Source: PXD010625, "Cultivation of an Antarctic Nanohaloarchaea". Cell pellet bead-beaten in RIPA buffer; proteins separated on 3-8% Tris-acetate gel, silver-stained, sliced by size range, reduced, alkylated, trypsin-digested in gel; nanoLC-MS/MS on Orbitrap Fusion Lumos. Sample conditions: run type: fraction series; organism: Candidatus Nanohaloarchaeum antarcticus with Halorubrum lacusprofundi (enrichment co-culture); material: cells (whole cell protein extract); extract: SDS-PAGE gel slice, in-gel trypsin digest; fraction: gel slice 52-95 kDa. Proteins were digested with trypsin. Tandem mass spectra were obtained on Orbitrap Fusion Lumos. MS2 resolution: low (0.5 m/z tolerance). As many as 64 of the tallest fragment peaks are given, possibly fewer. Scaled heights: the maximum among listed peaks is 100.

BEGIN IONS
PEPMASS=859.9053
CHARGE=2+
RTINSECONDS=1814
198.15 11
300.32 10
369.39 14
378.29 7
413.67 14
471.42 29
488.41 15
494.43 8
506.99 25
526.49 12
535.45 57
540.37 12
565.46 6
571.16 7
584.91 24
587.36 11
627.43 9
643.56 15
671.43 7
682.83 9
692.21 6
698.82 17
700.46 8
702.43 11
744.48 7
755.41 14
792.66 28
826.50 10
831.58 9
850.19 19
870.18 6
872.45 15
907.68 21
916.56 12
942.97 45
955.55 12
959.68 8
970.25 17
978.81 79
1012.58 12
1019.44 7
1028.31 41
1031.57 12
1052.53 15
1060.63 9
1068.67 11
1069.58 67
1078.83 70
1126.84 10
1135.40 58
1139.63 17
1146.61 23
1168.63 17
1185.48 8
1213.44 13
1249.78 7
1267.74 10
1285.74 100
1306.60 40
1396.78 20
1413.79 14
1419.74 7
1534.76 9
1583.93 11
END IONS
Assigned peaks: y11 = 1306.60 | y4-NH3 = 471.42 | y10 = 1146.61 | y4 = 488.41 | b8-H2O = 872.45 | b13-NH3 = 1413.79 | y9 = 1031.57 | y8 = 916.56 | y5 = 587.36 | b3 = 300.32 | y13 = 1534.76 | y6 = 700.46 | y12 = 1419.74 | b9 = 1019.44 | b6-NH3 = 671.43
Match: IADLC[Carbamidomethyl]DDSELVAQNR, confident
Modifications: carbamidomethylation on C5; Formula: C69H115N21O28S; Monoisotopic mass: 1717.7941 Da; Precursor error: +1.1 ppm; Intensity explained: 17%; Precursor neutral mass: 1717.796 Da; Order not shown by the fragments: I1-A2, S8-E9, A12-R15